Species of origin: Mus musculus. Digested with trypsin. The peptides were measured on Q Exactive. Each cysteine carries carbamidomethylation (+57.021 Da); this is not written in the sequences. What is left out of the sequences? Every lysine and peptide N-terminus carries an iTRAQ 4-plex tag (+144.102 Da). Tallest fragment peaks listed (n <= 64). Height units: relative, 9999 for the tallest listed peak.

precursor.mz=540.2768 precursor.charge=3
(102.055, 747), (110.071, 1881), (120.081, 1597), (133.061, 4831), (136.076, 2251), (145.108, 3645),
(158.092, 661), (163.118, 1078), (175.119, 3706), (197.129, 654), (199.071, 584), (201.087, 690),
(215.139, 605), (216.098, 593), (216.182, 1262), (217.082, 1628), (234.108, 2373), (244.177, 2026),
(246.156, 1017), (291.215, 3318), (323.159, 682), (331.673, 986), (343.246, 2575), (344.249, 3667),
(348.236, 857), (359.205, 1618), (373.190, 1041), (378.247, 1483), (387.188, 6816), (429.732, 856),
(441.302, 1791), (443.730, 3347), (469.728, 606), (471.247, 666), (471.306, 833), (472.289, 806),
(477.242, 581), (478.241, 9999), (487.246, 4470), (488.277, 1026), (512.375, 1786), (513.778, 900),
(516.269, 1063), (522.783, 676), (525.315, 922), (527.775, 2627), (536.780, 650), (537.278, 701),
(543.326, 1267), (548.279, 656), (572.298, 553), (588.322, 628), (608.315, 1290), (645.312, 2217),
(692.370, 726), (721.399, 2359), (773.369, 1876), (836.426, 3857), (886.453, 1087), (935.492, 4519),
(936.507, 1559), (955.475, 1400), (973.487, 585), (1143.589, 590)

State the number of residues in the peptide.
Its length is 13 residues.

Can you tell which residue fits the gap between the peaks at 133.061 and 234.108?
With a residue mass of 101.048, threonine (T) matches the gap of 101.047.

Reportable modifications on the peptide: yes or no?
No modification to report.

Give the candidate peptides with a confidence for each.
1) AYHEQLSVAEITN (prob. 0.99)

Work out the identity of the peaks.
102.055 is Imm-E; 110.071 is Imm-H; 133.061 is y1; 136.076 is Imm-Y; 145.108 is whole tag; 197.129 is IT-H2O internal; 201.087 is AE internal; 215.139 is IT internal; 216.098 is y2-H2O; 217.082 is y2-NH3; 234.108 is y2; 323.159 is b4++; 387.188 is b5++; 443.730 is b6++; 478.241 is b7-H2O++; 487.246 is b7++; 488.277 is a3; 516.269 is b3; 527.775 is b8-H2O++; 536.780 is b8++; 537.278 is b8++ iso1; 572.298 is b9++; 645.312 is b4; 773.369 is b5; 886.453 is b6; 955.475 is b7-H2O; 973.487 is b7; 1143.589 is b9